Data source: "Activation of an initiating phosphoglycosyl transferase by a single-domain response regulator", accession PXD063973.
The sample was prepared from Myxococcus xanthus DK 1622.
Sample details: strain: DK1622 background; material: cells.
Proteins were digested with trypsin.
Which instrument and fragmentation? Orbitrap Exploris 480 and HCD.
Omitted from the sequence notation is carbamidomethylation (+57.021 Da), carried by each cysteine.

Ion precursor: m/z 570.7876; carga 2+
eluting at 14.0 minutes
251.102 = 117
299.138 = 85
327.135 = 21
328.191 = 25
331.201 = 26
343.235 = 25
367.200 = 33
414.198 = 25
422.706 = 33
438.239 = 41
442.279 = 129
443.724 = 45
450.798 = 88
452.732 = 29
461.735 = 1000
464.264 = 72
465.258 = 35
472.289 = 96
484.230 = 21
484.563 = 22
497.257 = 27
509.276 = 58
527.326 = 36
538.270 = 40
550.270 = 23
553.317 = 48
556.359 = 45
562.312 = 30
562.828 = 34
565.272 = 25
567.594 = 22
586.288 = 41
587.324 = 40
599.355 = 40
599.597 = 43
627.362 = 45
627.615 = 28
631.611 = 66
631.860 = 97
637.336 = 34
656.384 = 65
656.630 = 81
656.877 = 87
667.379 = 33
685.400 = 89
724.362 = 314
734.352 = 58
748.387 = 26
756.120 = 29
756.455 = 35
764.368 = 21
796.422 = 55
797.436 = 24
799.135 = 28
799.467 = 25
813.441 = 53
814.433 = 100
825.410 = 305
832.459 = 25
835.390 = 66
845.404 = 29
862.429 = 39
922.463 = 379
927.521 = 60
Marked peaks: y3 (367.20); y4 (438.24); y5 (509.28); y6 (637.34); y7 (724.36); y8 (825.41); y9 (922.46); y9 2+ (461.74); y10 2+ (497.26); y9-H2O 2+ (452.73); int. PTSQ (414.20)
Rank 1: FAPTSQAAGYK (99%)
Modified residues: none
Monoisotopic mass: 1139.5611 Da
Intensity explained: 47%
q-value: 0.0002
Protein match: Glycine dehydrogenase (decarboxylating) (gcvP, Q1D7X2)
Organism: Myxococcus xanthus
Precursor neutral mass: 1139.561 Da
Termini: one end was not made by the enzyme